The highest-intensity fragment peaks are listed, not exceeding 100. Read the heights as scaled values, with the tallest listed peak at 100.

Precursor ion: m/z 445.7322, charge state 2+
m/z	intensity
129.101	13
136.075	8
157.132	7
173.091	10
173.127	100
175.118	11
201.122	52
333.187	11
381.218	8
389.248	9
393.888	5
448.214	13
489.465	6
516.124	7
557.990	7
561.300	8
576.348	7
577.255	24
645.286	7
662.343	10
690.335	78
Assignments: 173.127 (a2), 690.335 (y6), 201.122 (b2), 577.255 (y5), 448.214 (y4), 333.187 (y3), 175.118 (y1)
Sequences that fit:
#1 TVLEDASR | 0.99
Modified residues: none
Formula: C36H63N11O15
Mass error: -0.7 ppm
Matched intensity: 72%
Protein match: Probable phosphorylase b kinase regulatory subunit alpha (C14B9.8, P34335)
Position in protein: 304-311
Organism: Caenorhabditis elegans
Neutral mass: 889.450 Da
Order taken from the database: T1-V2, A6-S7

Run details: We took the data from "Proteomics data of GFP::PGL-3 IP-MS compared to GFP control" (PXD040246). Sample origin: Caenorhabditis elegans. Recorded for this sample: material: embryos; treatment: heat stress (26 °C); extract: GFP-Trap immunoprecipitation. Proteolytic enzyme: trypsin. Mass spectrometer: Orbitrap Exploris 480. Fragmentation method: HCD.